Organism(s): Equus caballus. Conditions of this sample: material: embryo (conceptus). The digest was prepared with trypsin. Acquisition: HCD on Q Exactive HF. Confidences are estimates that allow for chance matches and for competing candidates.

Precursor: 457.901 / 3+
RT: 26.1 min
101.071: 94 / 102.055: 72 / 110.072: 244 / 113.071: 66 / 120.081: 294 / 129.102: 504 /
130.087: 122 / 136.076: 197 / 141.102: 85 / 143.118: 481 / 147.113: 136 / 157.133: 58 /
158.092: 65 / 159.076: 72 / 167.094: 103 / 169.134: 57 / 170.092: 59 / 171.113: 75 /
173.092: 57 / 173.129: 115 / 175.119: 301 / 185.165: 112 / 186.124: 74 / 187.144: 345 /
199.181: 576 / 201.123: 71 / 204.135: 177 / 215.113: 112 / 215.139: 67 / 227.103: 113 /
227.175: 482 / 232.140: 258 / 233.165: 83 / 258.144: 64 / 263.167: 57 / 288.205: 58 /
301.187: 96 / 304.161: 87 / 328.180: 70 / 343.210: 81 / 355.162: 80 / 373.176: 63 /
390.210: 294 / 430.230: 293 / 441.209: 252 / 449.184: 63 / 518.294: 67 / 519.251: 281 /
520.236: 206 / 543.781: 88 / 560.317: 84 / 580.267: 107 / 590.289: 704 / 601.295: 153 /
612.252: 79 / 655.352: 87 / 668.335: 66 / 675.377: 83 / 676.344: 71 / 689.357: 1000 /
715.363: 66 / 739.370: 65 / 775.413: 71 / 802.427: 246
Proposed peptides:
  [+57.0215]-IDRPEAISEER 60%
  ID[+57.0215]RPEAISEER 10%
Peaks accounted for under the best match:
m/z 102.055: imm E
m/z 143.118: a1
m/z 158.092: y1-NH3
m/z 171.113: b1
m/z 175.119: y1
m/z 258.144: a2
m/z 304.161: y2
m/z 520.236: y4
m/z 543.781: y9++
m/z 590.289: b10-H2O++
m/z 601.295: y10++
m/z 668.335: b5
m/z 739.370: b6